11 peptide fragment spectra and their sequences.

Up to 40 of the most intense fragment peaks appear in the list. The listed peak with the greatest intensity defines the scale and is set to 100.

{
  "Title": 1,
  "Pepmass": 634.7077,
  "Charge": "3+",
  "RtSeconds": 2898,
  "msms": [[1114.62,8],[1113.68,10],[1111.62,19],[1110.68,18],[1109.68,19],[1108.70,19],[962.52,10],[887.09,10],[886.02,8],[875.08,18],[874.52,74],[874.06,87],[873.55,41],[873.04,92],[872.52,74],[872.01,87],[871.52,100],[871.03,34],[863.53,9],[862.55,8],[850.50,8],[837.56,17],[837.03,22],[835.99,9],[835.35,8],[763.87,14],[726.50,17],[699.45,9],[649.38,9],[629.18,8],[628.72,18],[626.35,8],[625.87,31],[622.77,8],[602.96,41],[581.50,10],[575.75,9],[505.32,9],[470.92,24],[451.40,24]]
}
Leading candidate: [TMTpro]-AEGSPSEGK[TMTpro]K[TMTpro]
Chance of being right: 0.90
Competing matches: none
Interpreted peaks:
- 451.40: y1
- 470.92: y3++
- 628.72: prec-H2O+++
- 726.50: b9++
- 763.87: y9++
- 962.52: b7
- 505.32: b2
- 699.45: y8++
- 649.38: b4

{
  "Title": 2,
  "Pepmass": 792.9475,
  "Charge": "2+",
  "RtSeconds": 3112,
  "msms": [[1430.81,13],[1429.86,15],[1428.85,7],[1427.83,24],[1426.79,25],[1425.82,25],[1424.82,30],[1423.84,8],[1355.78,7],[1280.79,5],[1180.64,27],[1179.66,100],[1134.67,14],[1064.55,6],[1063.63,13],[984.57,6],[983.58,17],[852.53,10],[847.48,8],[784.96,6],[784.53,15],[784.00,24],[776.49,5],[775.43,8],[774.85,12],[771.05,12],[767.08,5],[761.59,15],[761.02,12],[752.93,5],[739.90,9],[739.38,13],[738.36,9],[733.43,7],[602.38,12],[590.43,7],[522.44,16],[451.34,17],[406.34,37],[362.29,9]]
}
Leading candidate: [TMTpro]-TPVMNSEAK[TMTpro]
Chance of being right: 0.99
Competing matches: none
Interpreted peaks:
- 1179.66: y8
- 406.34: b1
- 1180.64: y8 13C
- 784.00: prec-H2O++
- 983.58: y6
- 451.34: y1
- 522.44: y2
- 1134.67: b8
- 1063.63: b7
- 602.38: b3
- 852.53: y5
- 738.36: y4
- 847.48: b5
- 590.43: y8++
- 733.43: b4
- 984.57: y6 13C

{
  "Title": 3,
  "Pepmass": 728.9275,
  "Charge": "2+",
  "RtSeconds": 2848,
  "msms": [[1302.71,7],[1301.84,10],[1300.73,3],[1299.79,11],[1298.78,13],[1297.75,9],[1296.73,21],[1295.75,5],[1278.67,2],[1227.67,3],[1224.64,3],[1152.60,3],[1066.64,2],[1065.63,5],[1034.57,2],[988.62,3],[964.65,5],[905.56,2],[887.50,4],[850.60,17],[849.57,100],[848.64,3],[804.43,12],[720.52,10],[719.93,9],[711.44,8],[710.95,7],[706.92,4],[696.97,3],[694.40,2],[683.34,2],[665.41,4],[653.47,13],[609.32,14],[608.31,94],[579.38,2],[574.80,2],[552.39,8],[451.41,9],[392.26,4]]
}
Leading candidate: [TMTpro]-STDPVTTK[TMTpro]
Chance of being right: 0.99
Competing matches: none
Interpreted peaks:
- 849.57: y5
- 608.31: b3
- 850.60: y5 13C
- 609.32: b3 13C
- 653.47: y3
- 804.43: b5
- 719.93: prec-H2O++
- 451.41: y1
- 552.39: y2
- 1065.63: y7
- 964.65: y6
- 392.26: b1
- 887.50: b6-H2O
- 988.62: b7-H2O
- 905.56: b6
- 1066.64: y7 13C

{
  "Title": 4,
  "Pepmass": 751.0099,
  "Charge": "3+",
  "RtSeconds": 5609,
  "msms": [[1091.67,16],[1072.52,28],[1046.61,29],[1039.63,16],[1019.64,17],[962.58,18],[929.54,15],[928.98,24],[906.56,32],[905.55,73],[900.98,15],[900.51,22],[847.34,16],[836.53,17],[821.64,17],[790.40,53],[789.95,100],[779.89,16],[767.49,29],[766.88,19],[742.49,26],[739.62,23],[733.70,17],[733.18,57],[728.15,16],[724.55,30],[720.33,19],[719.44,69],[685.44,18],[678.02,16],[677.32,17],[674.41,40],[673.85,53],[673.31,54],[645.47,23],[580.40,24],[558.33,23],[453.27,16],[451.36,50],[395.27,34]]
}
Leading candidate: [TMTpro]-DWLWGGC[Carbamidomethyl]GDNIDYGYR
Chance of being right: 0.99
Competing matches: none
Interpreted peaks:
- 789.95: b11++
- 905.55: b4
- 719.44: b3
- 733.18: b10++
- 673.31: y5
- 673.85: y12++
- 395.27: y3
- 906.56: b4 13C
- 724.55: b10-H2O++
- 1072.52: y9
- 928.98: b13++
- 558.33: y4
- 645.47: y11++
- 900.51: y7
- 766.88: y13++
- 720.33: b3 13C
- 962.58: b5
- 1019.64: b6
- 847.34: b12++

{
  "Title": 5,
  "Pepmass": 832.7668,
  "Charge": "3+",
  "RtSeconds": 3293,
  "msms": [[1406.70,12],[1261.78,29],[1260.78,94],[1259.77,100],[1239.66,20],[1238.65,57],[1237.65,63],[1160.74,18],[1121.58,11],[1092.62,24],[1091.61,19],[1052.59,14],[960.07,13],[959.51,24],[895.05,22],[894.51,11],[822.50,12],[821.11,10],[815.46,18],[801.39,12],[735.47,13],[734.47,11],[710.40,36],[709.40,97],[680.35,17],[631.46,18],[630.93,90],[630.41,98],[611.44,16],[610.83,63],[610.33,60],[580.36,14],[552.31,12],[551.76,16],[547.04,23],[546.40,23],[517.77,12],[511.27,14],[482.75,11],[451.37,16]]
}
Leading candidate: [TMTpro]-DM[Oxidation]AAPGTSSVPAPTAGNAEK[TMTpro]
Chance of being right: 0.90
Competing matches: none
Interpreted peaks:
- 1259.77: y10
- 630.41: y10++
- 709.40: b4
- 1260.78: y10 13C
- 1237.65: b10
- 610.33: a3
- 1238.65: b10 13C
- 710.40: b4 13C
- 546.40: y8++
- 1091.61: y8
- 680.35: y11++
- 451.37: y1
- 580.36: y2
- 822.50: y5
- 482.75: b7++
- 894.51: y16++

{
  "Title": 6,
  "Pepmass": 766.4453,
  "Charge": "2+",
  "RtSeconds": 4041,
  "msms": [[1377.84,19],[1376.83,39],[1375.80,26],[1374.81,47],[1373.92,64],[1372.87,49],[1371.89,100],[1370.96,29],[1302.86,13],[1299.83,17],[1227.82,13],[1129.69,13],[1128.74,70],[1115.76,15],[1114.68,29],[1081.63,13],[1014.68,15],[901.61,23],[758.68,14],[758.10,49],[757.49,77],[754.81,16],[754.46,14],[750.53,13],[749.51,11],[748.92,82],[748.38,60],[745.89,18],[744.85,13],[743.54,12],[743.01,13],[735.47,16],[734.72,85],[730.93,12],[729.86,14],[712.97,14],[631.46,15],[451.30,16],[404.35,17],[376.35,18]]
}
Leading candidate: [TMTpro]-VGGLGVNLTGANR
Chance of being right: 0.98
Competing matches: none
Interpreted peaks:
- 757.49: prec-H2O++
- 1128.74: y12
- 901.61: y9 or b7
- 376.35: a1
- 404.35: b1
- 451.30: y9++
- 1014.68: y10 or b8
- 631.46: y6 or b4
- 1129.69: y12 13C

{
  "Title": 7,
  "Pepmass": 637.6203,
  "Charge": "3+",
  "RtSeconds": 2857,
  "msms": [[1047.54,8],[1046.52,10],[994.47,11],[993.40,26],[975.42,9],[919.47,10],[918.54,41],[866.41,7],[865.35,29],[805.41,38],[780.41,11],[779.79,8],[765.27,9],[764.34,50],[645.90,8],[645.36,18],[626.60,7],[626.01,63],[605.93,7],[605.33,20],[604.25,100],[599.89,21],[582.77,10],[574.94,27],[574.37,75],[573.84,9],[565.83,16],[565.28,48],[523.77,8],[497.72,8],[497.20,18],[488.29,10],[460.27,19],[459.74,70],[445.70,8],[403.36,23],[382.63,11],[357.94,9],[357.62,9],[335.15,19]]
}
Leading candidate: [TMTpro]-GPDC[Carbamidomethyl]AIQTC[Carbamidomethyl]PGDC[Carbamidomethyl]R
Chance of being right: 0.99
Competing matches: none
Interpreted peaks:
- 604.25: y5
- 574.37: b3 or b8++
- 459.74: b6++
- 764.34: y6
- 565.28: b8-H2O++
- 918.54: b6
- 805.41: b5
- 865.35: y7
- 993.40: y8
- 403.36: b5++
- 605.33: y5 13C
- 335.15: y2
- 645.36: b9-H2O++
- 497.20: y8++
- 382.63: y6++
- 994.47: y8 13C
- 1046.52: b7
- 488.29: y8-H2O++
- 919.47: b6 13C
- 975.42: y8-H2O
- 765.27: y6 13C
- 523.77: b7++
- 779.79: b12-H2O++
- 1047.54: b7 13C
- 866.41: y7 13C

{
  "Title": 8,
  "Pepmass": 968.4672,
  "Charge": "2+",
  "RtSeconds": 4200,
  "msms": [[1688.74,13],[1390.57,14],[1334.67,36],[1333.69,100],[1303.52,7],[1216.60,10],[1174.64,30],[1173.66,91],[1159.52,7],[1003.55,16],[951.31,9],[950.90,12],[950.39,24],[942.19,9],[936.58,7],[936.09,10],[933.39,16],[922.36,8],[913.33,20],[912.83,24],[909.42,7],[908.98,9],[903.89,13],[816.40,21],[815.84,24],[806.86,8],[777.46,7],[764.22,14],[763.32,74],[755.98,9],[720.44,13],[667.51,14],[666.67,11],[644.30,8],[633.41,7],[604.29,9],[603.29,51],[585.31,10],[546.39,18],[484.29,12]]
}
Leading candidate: [TMTpro]-GALSSGPEGLC[Carbamidomethyl]PEEQT
Chance of being right: 0.99
Competing matches: none
Interpreted peaks:
- 1333.69: b11
- 1173.66: b10
- 763.32: y6
- 603.29: y5
- 1334.67: b11 13C
- 1174.64: b10 13C
- 546.39: b3
- 1003.55: b8
- 933.39: y8
- 764.22: y6 13C
- 1390.57: y13
- 720.44: b5
- 1688.74: b14
- 1216.60: y11
- 585.31: y5-H2O
- 604.29: y5 13C
- 633.41: b4
- 1159.52: y10
- 777.46: b6
- 1303.52: y12

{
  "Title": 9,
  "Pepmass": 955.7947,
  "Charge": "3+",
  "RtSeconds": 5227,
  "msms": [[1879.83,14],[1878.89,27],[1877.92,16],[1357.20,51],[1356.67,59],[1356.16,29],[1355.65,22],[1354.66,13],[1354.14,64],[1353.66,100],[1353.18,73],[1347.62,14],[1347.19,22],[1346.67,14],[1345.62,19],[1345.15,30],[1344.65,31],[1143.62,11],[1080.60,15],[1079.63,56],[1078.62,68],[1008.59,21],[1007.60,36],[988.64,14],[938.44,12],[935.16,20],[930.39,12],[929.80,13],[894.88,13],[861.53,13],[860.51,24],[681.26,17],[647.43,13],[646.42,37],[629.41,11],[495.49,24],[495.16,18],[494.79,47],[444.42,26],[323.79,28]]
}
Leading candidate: [TMTpro]-GSFTYFAPSNEAWDNLDSDIRR
Chance of being right: 0.90
Competing matches: none
Interpreted peaks:
- 1078.62: b7
- 1079.63: b7 13C
- 494.79: y8++
- 646.42: y5
- 1007.60: b6
- 323.79: y5++
- 444.42: y3
- 860.51: b5
- 1008.59: b6 13C
- 681.26: y11++
- 1877.92: b14
- 988.64: y8
- 861.53: b5 13C
- 647.43: y5 13C
- 929.80: y16++
- 894.88: y15++
- 629.41: y5-NH3

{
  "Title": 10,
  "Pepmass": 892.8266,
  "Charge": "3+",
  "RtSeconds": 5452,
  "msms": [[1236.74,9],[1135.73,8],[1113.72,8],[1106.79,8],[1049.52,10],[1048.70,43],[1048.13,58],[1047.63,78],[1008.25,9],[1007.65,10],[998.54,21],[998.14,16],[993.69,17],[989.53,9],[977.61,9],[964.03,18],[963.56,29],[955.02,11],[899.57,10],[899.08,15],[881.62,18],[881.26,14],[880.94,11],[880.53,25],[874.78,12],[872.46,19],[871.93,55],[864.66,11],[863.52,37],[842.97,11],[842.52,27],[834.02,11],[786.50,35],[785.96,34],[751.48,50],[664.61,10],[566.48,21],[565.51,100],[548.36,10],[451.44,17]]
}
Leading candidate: [TMTpro]-SLSSAINASTGNYLLESVNK[TMTpro]
Chance of being right: 0.99
Competing matches: none
Interpreted peaks:
- 565.51: y2
- 1047.63: b18-H2O++
- 751.48: y4
- 863.52: b6
- 785.96: b13++
- 963.56: b16++
- 842.52: b14++
- 880.53: y5
- 566.48: y2 13C
- 451.44: y1
- 993.69: y6
- 998.14: b17-H2O++
- 864.66: b6 13C
- 548.36: y2-NH3
- 664.61: y3
- 977.61: b7
- 1236.74: b10
- 1106.79: y7
- 1113.72: b19++
- 1135.73: b9

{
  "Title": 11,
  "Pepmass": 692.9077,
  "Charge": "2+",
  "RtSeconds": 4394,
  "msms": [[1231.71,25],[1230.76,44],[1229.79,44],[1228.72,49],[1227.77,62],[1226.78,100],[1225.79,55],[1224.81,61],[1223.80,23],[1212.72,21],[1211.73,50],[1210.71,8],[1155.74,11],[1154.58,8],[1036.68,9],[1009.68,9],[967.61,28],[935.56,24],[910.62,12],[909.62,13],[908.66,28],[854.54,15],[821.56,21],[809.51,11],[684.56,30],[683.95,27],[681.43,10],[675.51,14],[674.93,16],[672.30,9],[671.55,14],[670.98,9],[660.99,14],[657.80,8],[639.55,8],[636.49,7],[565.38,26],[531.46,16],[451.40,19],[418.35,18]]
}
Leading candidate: [TMTpro]-LIYTLQSSR
Chance of being right: 0.90
Competing matches: none
Interpreted peaks:
- 908.66: b5
- 967.61: y8
- 683.95: prec-H2O++
- 418.35: b1
- 531.46: b2
- 854.54: y7
- 909.62: b5 13C
- 1036.68: b6
- 1210.71: b8

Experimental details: Origin (species): Homo sapiens. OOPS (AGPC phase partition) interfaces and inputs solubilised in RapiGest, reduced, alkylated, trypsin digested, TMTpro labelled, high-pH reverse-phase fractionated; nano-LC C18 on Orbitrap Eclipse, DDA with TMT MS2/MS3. Experimental condition: material: cultured cells; extract: OOPS interface (RNA-bound proteins); mixed conditions: mesothelioma patient-derived cell lines 7T, 8T, 13T and healthy primary control cells. Peptides were generated by digestion with trypsin. Dissociation method: CID. Fragments were measured at unit resolution, so match them within 0.5 m/z.